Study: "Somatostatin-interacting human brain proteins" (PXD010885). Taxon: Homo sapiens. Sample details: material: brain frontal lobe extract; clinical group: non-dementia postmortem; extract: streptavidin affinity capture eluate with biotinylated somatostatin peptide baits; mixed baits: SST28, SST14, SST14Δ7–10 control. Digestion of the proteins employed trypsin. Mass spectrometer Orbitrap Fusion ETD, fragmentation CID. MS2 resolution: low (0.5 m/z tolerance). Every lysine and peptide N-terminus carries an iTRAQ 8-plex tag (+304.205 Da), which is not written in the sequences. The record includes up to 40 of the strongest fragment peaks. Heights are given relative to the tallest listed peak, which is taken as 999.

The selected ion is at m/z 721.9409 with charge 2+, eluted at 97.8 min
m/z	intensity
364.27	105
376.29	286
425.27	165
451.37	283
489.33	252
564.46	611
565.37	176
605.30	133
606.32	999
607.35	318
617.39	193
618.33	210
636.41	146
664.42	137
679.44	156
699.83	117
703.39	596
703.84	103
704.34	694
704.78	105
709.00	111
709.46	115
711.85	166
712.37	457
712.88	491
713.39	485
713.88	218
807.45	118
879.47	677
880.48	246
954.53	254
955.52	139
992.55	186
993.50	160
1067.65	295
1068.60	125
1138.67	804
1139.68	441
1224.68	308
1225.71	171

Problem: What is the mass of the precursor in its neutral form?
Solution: With 1.00728 as the proton mass, (m/z − 1.00728) × 2 = 1441.867 Da.

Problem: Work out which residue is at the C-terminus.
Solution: K, lysine.

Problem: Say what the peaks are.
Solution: 451.37 [y1+]; 564.46 [y2+]; 679.44 [y3+]; 807.45 [y4+]; 954.53 [y5+]; 1067.65 [y6+]; 376.29 [b1+]; 489.33 [b2+]; 636.41 [b3+]; 879.47 [b5+]; 992.55 [b6+]; 618.33 [b3-H2O+]; 712.88 [p-H2O++]; 565.37 [y2+ isotope]; 880.48 [b5+ isotope]; 955.52 [y5+ isotope]; 1068.60 [y6+ isotope]

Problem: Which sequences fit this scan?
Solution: ALFQDIK - 0.99

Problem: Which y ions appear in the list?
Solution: y1, y2, y3, y4, y5 and y6.